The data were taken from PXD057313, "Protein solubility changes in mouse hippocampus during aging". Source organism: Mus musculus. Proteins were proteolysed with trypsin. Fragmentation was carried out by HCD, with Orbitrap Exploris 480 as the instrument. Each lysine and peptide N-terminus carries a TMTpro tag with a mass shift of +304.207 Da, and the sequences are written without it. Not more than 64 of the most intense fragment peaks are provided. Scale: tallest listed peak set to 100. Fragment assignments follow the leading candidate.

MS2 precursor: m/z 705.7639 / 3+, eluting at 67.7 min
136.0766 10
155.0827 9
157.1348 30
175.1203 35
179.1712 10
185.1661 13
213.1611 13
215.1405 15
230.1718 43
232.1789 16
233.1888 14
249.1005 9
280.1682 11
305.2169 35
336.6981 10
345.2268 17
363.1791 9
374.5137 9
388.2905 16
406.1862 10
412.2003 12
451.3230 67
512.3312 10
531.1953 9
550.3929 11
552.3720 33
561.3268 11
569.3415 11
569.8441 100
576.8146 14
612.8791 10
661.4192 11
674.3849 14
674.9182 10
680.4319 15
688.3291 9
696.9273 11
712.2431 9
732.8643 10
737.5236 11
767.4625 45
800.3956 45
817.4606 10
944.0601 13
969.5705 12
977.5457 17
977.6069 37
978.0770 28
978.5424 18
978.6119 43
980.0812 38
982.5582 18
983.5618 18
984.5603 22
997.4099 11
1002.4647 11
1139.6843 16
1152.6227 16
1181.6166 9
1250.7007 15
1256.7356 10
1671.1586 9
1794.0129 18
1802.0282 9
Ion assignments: {"y1": 451.3230, "y2": 552.3720, "y3": 680.4319, "y4": 767.4625, "y6": 977.6069, "y9": 1250.7007, "b1": 737.5236, "b4^2+": 512.3312, "b5^2+": 569.8441, "b7^2+": 674.9182, "b5-NH3^2+": 561.3268, "whole tag": 305.2169, "y6 isotope": 978.6119}
Ranking:
* KQGTDPISQTK (99%)
Formula: C74[13C]21H162N18[15N]6O28
Theoretical neutral mass: 2114.2517 Da
Observed mass: 2114.270 Da
Order not fixed by the main ion series: G3-T4, P6-I7